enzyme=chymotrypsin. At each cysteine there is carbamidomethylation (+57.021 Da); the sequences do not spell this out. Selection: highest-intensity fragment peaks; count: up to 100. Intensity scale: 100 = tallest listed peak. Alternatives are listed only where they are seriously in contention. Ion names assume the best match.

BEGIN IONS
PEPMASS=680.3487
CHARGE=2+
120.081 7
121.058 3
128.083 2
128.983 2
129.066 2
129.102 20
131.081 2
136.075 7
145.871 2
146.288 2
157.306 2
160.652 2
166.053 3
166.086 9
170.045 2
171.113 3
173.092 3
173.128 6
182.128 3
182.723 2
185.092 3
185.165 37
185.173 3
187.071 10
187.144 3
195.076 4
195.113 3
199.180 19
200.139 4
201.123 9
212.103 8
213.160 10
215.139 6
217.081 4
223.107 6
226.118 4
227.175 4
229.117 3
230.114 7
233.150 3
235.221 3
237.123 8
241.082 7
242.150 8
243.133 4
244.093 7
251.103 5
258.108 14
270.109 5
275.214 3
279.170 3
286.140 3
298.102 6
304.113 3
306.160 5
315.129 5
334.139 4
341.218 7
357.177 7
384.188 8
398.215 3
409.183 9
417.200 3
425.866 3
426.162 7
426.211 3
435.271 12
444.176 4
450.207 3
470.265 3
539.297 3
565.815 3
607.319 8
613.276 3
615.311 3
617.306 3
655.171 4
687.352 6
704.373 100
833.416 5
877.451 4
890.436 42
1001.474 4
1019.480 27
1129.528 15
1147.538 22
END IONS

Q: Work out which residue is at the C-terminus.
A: Phenylalanine [F].

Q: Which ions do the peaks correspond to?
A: y(6) (704.373), y(8) (890.436), a(2) (185.165), y(9) (1019.480), y(10) (1147.538), y(10)-H2O (1129.528), int QE (258.108), y(3) (435.271), int EG (187.071), b(2) (213.160), y(1) (166.086), y(5) (607.319), int IQ (242.150), imm. F (120.081), b(3) (341.218), int QE-CO (230.114), y(6)-NH3 (687.352), int PGD (270.109), int QEG (315.129), y(7) (833.416), y(9)-H2O (1001.474), int QEGE (444.176), int PGDR (426.211), int PGDRL (539.297), b(4) (470.265), y(2) (279.170)

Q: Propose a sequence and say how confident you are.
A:
  VIQEGEPGDRLF (99%)

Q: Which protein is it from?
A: cGMP-dependent protein kinase egl-4 (egl-4, O76360), residues 228 to 239.

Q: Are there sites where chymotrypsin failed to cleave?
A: Yes; the enzyme missed 1, after L11.